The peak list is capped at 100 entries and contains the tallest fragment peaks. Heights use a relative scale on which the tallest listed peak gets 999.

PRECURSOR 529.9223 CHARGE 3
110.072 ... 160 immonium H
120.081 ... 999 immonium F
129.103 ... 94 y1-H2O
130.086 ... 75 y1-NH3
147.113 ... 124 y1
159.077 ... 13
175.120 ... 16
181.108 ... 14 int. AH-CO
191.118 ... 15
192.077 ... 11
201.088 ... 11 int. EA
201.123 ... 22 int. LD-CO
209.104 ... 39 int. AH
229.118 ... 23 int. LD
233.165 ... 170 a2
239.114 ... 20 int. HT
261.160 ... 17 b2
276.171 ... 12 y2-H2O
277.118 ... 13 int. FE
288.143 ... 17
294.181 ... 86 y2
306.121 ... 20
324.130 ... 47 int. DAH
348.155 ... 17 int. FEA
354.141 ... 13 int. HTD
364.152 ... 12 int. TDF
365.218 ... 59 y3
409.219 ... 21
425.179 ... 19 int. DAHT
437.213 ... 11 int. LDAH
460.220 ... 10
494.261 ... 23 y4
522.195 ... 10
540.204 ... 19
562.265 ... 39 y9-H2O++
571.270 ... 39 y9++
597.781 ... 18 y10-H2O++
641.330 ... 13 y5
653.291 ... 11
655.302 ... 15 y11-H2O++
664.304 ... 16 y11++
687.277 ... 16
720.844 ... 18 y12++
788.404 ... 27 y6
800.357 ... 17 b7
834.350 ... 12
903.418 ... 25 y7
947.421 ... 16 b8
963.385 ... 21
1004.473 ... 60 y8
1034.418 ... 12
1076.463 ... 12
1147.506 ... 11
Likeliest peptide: FLDAHTDFFEAFK [very strong, 99%]
PTMs: none | Formula: C77H102N16O21 | Calculated mass: 1586.7405 Da | Mass error: +2.8 ppm | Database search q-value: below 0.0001 | Neutral mass: 1586.745 Da

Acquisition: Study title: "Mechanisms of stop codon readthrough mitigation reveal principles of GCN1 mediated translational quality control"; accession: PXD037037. Species listed for the study: Caenorhabditis elegans and Homo sapiens. The proteins underwent trypsin digestion. For these measurements the instrument was Q Exactive HF and fragmentation was done by HCD.